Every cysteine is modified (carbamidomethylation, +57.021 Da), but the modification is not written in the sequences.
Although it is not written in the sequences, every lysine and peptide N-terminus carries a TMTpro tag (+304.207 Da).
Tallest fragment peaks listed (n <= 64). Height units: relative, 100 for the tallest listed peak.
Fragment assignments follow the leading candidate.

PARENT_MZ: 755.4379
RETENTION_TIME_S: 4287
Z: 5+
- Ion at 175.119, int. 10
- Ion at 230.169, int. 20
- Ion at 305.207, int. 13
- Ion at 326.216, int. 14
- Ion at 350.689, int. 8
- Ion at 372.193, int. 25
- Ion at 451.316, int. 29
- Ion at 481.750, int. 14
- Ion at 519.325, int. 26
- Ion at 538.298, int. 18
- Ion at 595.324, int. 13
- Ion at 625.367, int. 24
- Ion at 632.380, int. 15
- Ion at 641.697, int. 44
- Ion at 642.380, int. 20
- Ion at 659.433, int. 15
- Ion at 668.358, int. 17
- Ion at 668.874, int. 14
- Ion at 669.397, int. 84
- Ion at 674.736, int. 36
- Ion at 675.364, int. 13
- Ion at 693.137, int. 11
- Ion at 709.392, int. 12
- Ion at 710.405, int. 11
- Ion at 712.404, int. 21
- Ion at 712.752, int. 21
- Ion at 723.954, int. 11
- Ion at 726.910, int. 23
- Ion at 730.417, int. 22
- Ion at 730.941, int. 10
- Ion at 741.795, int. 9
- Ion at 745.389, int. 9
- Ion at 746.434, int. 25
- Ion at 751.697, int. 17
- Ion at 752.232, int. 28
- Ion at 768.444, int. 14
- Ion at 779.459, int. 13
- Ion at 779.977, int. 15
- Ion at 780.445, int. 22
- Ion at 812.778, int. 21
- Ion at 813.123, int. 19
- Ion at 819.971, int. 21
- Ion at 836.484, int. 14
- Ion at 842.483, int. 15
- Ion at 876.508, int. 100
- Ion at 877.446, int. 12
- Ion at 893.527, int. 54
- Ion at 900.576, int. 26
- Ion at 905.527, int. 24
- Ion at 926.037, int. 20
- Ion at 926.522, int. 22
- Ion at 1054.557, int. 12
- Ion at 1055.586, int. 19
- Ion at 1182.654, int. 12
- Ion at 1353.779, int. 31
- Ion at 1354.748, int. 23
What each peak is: 451.316 y1; 669.397 y6^2; 726.910 y7^2; 819.971 y9^2; 876.508 y10^2; 926.037 y11^2; 659.433 b4; 900.576 b6; 519.325 b7^2; 625.367 b9^2; 730.417 b11^2; 779.977 b12^2; 893.527 b14^2; 641.697 b15^3; 674.736 b16^3
Assignment: LAGLLQHPDPIVINHVISVDPNDQKK
Reliability: good
Modified residues: only the fixed ones; Chemical formula: C152[13C]21H285N39[15N]6O47; Mass error: -7.7 ppm; Matched intensity: 45%; Backbone bonds with an ion: 13 of 25; Observed mass: 3772.153 Da; Order taken from the database: L1-L4, L5-Q6, P8-D9, P10-I11, I13-N14, S18-V19, P21-K25

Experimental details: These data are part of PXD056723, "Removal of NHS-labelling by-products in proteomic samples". Species listed for the study: Homo sapiens and Bos taurus. Conditions of this sample: strain: Expi293; material: cell line tryptic peptides; treatment: Tris quench. The sample was digested using trypsin. For these measurements the instrument was Orbitrap Ascend and fragmentation was done by HCD.